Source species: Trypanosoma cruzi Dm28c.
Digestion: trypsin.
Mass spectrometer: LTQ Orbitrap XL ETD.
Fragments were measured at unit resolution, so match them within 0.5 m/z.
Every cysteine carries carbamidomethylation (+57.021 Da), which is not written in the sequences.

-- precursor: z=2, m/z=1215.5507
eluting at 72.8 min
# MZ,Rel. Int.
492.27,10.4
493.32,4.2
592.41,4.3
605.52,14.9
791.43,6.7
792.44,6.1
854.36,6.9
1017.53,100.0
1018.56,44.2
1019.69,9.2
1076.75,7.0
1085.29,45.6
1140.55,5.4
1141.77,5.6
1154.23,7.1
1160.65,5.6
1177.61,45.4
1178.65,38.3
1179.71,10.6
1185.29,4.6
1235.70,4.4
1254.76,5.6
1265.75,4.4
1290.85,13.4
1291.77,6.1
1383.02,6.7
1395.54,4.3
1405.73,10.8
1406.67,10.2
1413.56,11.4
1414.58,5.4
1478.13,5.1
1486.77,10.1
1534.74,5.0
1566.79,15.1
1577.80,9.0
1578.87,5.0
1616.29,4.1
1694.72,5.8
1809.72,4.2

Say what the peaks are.
492.27 -> y4, 493.32 -> y4 isotope, 605.52 -> y5, 791.43 -> y6, 1017.53 -> y8, 1018.56 -> y8 isotope, 1140.55 -> b9, 1160.65 -> y9-NH3, 1177.61 -> y9, 1178.65 -> y9 isotope, 1290.85 -> y10, 1291.77 -> y10 isotope, 1395.54 -> b11-H2O, 1405.73 -> y11, 1406.67 -> y11 isotope, 1413.56 -> b11, 1414.58 -> b11 isotope, 1534.74 -> y12, 1694.72 -> y13

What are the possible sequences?
VFIM(+15.99)DNCEDLCPEWLAFVR
Probability correct: 99%

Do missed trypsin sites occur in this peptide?
No missed sites.

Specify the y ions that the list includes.
y4, y5, y6, y8, y9, y10, y11, y12 and y13.

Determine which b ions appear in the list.
b9 and b11.

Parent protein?
Heat shock-like 85 kDa protein (P06660), residues 343 to 361; it is shared, with other genes numbering 12.